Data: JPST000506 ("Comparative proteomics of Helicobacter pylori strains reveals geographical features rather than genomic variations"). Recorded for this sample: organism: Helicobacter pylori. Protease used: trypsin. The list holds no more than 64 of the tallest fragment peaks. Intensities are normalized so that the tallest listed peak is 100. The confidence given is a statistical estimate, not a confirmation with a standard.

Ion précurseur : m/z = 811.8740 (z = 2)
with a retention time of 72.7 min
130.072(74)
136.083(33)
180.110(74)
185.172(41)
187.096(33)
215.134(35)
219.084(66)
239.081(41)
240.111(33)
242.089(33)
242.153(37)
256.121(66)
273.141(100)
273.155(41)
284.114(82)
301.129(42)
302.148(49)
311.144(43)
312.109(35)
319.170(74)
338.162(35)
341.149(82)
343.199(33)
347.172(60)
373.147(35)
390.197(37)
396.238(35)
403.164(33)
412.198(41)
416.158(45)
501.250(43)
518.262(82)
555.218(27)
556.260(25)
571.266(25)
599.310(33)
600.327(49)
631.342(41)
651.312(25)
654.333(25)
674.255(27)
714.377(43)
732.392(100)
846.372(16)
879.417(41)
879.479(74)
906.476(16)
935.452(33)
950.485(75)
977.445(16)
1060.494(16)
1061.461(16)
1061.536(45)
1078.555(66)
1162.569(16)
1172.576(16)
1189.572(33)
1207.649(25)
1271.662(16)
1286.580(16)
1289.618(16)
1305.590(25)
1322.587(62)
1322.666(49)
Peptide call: NWDEQAFTIQASGR
Confidence: near certain, 99%
Elemental formula: C70H103N21O24
Calculated mass: 1621.7485 Da
Explained intensity: 47%
Bonds covered: 10 of 13
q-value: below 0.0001
Measured neutral mass: 1621.733 Da
Peak assignments: 215.134 = internal TI | 273.141 = a2 | 284.114 = b2-NH3 | 301.129 = b2 | 302.148 = y3-NH3 | 319.170 = y3 | 343.199 = internal TIQ | 347.172 = internal QAF | 390.197 = y4 | 416.158 = b3 | 501.250 = y5-NH3 | 518.262 = y5 | 631.342 = y6 | 714.377 = y7-H2O | 732.392 = y7 | 879.479 = y8 | 950.485 = y9 | 1061.536 = y10-NH3 | 1078.555 = y10 | 1189.572 = y11-H2O | 1207.649 = y11 | 1286.580 = b11-H2O | 1305.590 = y12-NH3 | 1322.666 = y12